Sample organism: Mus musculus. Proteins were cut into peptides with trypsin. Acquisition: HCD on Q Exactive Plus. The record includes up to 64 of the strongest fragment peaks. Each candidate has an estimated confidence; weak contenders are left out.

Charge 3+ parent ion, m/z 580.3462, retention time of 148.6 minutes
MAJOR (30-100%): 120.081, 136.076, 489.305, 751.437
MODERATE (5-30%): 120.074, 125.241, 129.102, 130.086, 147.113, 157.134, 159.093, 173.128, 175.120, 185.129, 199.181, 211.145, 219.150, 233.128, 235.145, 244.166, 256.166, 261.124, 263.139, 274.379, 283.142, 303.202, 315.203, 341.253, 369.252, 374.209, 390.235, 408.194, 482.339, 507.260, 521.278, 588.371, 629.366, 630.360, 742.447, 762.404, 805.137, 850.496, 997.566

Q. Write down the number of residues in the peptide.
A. Its length is 16 residues.

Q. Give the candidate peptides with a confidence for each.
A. IAALLPYFVYVVSGVK
ID confidence: 99%

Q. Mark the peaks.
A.
m/z 120.08: imm(F)
m/z 129.10: y1-H2O
m/z 130.09: y1-NH3
m/z 136.08: imm(Y)
m/z 147.11: y1
m/z 157.13: a2
m/z 185.13: b2
m/z 211.15: internal LP
m/z 233.13: internal PY-CO
m/z 235.15: internal VY-CO
m/z 256.17: b3
m/z 261.12: internal PY
m/z 263.14: internal VY
m/z 303.20: y3
m/z 341.25: a4
m/z 369.25: b4
m/z 374.21: internal LPY
m/z 390.24: y4
m/z 408.19: internal PYF
m/z 482.34: b5
m/z 489.31: y5
m/z 507.26: internal PYFV
m/z 521.28: internal LPYF
m/z 588.37: y6
m/z 742.45: b7
m/z 751.44: y7
m/z 850.50: y8
m/z 997.57: y9

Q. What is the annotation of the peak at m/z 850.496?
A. The signal at m/z 850.496 is annotated y8: the last 8 residues (VYVVSGVK), charge 1+.